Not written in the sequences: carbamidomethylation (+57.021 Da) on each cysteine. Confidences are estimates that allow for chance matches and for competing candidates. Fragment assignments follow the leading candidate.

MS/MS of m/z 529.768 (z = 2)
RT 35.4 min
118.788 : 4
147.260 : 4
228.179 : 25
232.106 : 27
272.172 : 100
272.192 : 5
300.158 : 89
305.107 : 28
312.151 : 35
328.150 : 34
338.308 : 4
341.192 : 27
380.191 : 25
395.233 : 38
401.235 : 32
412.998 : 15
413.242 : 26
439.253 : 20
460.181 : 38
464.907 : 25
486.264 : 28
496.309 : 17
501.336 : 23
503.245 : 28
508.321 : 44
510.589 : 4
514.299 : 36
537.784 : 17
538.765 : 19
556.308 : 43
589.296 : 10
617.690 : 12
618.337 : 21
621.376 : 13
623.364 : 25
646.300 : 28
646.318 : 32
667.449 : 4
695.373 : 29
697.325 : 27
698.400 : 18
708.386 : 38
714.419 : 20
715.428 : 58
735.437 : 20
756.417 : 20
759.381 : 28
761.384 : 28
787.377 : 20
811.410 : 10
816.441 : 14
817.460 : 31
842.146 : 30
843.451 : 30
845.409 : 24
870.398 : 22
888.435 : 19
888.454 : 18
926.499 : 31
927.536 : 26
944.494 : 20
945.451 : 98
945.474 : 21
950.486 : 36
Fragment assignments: 272.172 y2; 486.264 y4; 646.300 y5; 759.381 y6; 380.191 y6(2+); 888.435 y7; 945.451 y8; 300.158 b3; 413.242 b4; 787.377 b7; 870.398 y7-18; 395.233 b4-18
Sequences that fit:
* LGELCVDPR | near certain, 99%
PTMs: only the fixed ones | Elemental formula: C44H75N13O15S | Bonds covered: 6 of 8 | Protein match: Protein MON2 homolog (MON2, Q7Z3U7) | Location: 1029-1037 | Species: Homo sapiens | Stretches of unproven order: V6-D7, P8-R9

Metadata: The sample originates from Homo sapiens. Experimental condition: strain: FreeStyle 293-F; material: cells; treatment: vehicle (DMSO); time: 10 min. The sample was digested using trypsin.